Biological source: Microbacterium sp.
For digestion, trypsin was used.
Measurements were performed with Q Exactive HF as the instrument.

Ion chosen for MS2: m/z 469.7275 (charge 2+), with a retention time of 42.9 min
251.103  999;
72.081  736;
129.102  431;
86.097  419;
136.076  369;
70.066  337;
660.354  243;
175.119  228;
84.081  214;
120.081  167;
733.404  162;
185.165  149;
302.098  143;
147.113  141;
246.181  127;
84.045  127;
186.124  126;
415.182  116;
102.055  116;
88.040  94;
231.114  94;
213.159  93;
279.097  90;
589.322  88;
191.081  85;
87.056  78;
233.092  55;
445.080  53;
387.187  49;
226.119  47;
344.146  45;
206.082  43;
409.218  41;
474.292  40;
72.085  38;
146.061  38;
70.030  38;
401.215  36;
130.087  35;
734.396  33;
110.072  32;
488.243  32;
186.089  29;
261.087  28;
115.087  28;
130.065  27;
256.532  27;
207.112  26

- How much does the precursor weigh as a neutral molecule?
  That works out to 937.440 Da: (m/z − 1.00728) × 2.

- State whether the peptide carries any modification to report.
  No reportable modification.

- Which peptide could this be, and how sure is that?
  {"DYADDLVK": "near certain"}

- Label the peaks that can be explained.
  immonium V at 72.081, immonium K-NH3 at 84.081, immonium L/I at 86.097, a1 at 88.040, y1-H2O at 129.102, y1-NH3 at 130.087, immonium Y at 136.076, y1 at 147.113, internal LV-CO at 185.165, internal LV at 213.159, y2 at 246.181, a2 at 251.103, b2-H2O at 261.087, b2 at 279.097, internal ADD at 302.098, internal DDL at 344.146, internal ADDL at 415.182, y4 at 474.292, y5 at 589.322, y6 at 660.354

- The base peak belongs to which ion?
  The identity of the m/z 251.103 peak is a2: the first 2 residues (DY), charge 1+, minus CO.

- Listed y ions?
  y1, y2, y4, y5 and y6.

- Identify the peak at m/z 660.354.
  Ion: y6. m/z: 660.354. Corresponds to the last 6 residues (ADDLVK), charge 1+.

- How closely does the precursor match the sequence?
  m/z calculated: 469.7269. Resulting error: +1.2 ppm.